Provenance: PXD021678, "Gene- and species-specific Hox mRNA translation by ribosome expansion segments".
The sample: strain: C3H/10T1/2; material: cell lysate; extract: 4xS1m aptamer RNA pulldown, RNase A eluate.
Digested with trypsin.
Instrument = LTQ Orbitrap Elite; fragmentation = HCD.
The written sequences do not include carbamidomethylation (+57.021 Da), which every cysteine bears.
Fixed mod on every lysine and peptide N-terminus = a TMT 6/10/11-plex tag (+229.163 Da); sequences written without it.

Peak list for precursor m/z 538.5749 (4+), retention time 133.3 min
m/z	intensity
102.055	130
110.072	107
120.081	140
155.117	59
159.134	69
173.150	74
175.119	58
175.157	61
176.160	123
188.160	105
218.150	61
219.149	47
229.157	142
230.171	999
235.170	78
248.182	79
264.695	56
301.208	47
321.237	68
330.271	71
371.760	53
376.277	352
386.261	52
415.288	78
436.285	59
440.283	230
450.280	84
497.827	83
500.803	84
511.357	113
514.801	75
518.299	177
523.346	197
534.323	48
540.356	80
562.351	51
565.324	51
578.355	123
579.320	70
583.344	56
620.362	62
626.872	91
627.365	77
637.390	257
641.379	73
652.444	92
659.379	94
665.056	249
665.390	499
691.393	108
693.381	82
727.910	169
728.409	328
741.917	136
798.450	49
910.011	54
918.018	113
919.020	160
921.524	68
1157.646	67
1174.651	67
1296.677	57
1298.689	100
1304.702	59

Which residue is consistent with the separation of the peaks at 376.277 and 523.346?
Spacing 147.069 -> phenylalanine (F), residue mass 147.068.

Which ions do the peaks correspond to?
102.06,E immonium
120.08,F immonium
229.16,b2^2
230.17,tag ion
301.21,b1
376.28,y1
440.28,b2-17
450.28,b6^2
497.83,y4^2
514.80,b7^2
523.35,y2
534.32,parent-17^4
562.35,y5^2
579.32,b8^2
620.36,y3-17
626.87,y6^2
637.39,y3
691.39,y7^2
741.92,y8^2
1157.65,b8

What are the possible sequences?
ARVITEEEKNFK
ID confidence: secure

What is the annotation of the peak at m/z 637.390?
Ion y3 is the peak at m/z 637.390: the last 3 residues (NFK), charge 1+.

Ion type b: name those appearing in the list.
b1, b2, b6, b7 and b8.

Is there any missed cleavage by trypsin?
The sequence shows 2: after R2 and K9.